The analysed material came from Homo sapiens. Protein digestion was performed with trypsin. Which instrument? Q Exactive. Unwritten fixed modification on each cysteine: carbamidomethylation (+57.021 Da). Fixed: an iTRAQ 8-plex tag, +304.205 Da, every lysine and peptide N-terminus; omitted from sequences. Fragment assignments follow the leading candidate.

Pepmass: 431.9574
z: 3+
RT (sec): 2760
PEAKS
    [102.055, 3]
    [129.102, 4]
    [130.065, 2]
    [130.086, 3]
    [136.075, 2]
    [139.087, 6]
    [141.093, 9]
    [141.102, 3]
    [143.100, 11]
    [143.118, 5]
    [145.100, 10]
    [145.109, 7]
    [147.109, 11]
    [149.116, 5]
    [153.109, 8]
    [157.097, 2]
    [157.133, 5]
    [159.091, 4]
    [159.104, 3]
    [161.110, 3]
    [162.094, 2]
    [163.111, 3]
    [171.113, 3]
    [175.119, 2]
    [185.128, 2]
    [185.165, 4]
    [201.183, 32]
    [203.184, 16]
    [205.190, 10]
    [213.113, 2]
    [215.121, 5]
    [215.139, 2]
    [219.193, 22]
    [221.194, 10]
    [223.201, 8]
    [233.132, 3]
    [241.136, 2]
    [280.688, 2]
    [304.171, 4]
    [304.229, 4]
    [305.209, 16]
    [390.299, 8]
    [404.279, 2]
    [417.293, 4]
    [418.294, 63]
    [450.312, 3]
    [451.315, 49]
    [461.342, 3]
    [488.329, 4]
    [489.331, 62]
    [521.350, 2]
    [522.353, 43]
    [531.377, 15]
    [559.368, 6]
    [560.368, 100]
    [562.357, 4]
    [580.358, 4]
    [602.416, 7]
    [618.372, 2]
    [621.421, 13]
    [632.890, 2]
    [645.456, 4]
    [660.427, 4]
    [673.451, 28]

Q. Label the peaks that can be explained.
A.
| m/z | ion |
|---|---|
| 143.118 | int VA-CO |
| 157.133 | int AI-CO |
| 171.113 | int VA |
| 185.128 | int AI |
| 305.209 | cleaved tag |
| 390.299 | a1 |
| 418.294 | b1 |
| 451.315 | y1 |
| 489.331 | b2 |
| 522.353 | y2 |
| 560.368 | b3 |
| 621.421 | y3 |
| 645.456 | a4 |
| 673.451 | b4 |

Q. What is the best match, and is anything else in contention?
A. LAAIVAK, fairly confident

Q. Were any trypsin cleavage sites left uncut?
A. Zero.

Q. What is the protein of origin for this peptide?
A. Large ribosomal subunit protein uL13 (RPL13A, P40429), residues 19 to 25.